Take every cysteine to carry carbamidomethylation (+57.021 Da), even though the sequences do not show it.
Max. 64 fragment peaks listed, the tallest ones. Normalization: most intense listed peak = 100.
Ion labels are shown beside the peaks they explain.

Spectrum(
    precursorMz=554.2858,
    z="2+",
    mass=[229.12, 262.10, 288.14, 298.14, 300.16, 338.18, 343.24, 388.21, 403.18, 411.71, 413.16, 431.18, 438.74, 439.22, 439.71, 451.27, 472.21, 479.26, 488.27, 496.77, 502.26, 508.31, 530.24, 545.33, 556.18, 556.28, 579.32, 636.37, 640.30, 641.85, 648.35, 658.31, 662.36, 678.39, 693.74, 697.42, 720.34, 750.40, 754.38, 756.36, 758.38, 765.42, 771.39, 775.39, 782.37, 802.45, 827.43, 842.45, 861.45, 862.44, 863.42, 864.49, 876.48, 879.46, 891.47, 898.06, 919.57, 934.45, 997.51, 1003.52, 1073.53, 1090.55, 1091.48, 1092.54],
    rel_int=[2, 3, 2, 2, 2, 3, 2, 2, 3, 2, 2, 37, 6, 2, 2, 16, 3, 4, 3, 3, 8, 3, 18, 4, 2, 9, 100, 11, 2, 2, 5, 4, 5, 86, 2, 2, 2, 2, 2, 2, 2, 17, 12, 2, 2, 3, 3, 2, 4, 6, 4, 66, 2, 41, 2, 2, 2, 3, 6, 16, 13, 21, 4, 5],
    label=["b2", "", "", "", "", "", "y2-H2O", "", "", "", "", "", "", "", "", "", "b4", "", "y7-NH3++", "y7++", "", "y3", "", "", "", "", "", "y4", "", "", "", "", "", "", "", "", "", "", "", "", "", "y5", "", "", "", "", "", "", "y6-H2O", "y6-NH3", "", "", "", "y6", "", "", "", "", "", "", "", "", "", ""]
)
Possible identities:
1. DLNEQFK[+86.0368]K (confidence 70%)
2. DLNEQFKK[+86.0368] (confidence 20%)
The peaks do not settle the modification site.
Species: Mus musculus

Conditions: Organism: Mus musculus. Experimental condition: material: kidney. The digestion used trypsin. Instrument: timsTOF Pro. Fragments with a clear isotope pattern were recalculated as singly charged ions.